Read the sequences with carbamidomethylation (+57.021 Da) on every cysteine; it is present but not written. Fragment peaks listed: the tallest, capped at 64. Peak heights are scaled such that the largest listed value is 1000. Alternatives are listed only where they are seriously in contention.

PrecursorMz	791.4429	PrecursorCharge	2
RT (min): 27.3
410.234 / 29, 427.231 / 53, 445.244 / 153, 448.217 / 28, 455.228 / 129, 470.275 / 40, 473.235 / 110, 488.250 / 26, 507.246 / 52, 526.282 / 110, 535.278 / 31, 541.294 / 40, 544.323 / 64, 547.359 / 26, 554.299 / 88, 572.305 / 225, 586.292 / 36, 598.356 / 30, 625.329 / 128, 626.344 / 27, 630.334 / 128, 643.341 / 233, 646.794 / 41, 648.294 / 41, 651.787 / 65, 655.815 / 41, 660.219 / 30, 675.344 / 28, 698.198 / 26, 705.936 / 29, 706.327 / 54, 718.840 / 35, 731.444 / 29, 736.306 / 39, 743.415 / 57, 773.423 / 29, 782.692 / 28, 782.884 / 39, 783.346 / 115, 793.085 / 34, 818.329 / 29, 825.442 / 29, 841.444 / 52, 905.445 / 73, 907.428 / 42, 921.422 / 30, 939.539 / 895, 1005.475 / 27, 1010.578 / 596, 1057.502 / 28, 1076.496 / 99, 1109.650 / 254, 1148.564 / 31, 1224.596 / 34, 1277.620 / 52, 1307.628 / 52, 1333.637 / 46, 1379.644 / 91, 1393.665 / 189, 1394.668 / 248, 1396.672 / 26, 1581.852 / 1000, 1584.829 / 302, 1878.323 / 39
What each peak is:
| m/z | ion |
|---|---|
| 445.244 | a6 |
| 455.228 | b6-H2O |
| 470.275 | y8 2+ |
| 473.235 | b6 |
| 554.299 | b7-H2O |
| 572.305 | b7 |
| 625.329 | b8-H2O |
| 630.334 | y5 |
| 643.341 | b8 |
| 743.415 | y6 |
| 939.539 | y8 |
| 1010.578 | y9 |
| 1109.650 | y10 |
Sequence: TSAGGVVAPVLNQVNR, high, 90%
Modified residues: none
Formula: C67H116N22O22
Calculated monoisotopic mass: 1580.8635 Da
Bonds covered: 5 of 15
Measured neutral mass: 1580.871 Da

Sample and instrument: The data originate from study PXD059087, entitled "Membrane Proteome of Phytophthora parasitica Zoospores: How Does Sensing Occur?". Organism: Phytophthora nicotianae. Sample conditions: material: zoospore flagella membrane fraction; time: zoospore stage; medium: V8 liquid medium, then 2% water agar for 7 days, zoospores released in water; extract: membrane-enriched (Mem-PER), SDS-PAGE gel band in-gel tryptic digest. Cleavage enzyme: trypsin. The measurements were made on timsTOF Pro.